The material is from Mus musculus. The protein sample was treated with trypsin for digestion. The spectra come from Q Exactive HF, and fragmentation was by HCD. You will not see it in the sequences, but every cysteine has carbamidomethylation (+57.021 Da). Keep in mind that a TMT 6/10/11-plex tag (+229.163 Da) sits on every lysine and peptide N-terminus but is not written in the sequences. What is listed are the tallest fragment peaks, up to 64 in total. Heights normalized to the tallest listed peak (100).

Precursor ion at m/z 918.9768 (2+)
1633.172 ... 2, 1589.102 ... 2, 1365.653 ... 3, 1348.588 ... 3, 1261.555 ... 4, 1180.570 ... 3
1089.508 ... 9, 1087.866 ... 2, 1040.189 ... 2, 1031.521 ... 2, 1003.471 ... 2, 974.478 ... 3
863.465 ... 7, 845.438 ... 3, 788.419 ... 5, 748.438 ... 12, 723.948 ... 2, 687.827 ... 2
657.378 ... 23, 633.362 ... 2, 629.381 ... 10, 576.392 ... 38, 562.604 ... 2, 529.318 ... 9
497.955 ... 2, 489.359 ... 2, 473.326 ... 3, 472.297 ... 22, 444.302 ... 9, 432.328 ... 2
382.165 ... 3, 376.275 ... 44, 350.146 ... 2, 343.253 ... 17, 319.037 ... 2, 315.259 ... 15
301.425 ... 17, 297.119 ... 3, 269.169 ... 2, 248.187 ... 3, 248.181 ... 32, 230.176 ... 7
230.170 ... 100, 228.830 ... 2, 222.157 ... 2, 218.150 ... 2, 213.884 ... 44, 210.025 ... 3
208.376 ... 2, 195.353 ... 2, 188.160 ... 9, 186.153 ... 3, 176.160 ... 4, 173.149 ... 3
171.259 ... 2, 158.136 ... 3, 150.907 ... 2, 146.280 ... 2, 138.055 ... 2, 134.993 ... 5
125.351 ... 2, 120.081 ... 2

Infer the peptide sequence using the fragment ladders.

The precursor m/z of 918.9768 at charge 2+ translates to a neutral mass of 1835.939 Da.

With water plus a proton (19.018) as the starting point, the y ladder from the C-terminus reads:
y1 376.275: +357.257 = K(+229.16)
y2 489.359: +113.084 = L/I
y3 576.392: +87.033 = S
y5 748.438: +172.046 = a gap that could be D + G
y6 863.465: +115.027 = D
y 1180.570: +317.105 = a gap that could be M + W
y 1365.653: +185.083 = a gap that could be A + N, or G + Q
Gap between the last y ion and the whole peptide (MH+): 471.29 = a gap that could be E + L/I, after taking off the terminal +229.16

b ladder (N-terminus first), start = proton (1.007):
b1 343.253: +342.246 = L/I with the terminal +229.16
b2 472.297: +129.044 = E
b3 529.318: +57.021 = G
b4 657.378: +128.060 = Q
b5 788.419: +131.041 = M
b6 845.438: +57.019 = G
b7 974.478: +129.040 = E
b8 1089.508: +115.030 = D
b10 1261.555: +172.047 = a gap that could be D + G
b11 1348.588: +87.033 = S
Going from the last b ion to the whole peptide (MH+ minus water): 470.35 = a gap that could be K(+229.16) + L/I

Together the steps give LEGQMGED(172.047 Da)SLK, with each open stretch written as its mass. L stands for leucine or isoleucine, which have the same mass.

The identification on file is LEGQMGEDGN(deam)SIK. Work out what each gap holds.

GN(deam) accounts for the 172.047 gap (calc. 172.048).
Whole peptide: calculated 1835.934 Da, measured 1835.939.

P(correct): 99%
Assigned peaks:
  230.170 intact tag
  376.275 y1
  576.392 y3
  657.378 b4
  472.297 b2
  343.253 b1
  315.259 a1
  748.438 y5
  629.381 a4
  529.318 b3
  1089.508 b8
  444.302 a2
  863.465 y6
  788.419 b5
  1261.555 b10
  845.438 b6
  974.478 b7
  1348.588 b11
  1365.653 y11
  1180.570 y9
  1031.521 y8-H2O
  489.359 y2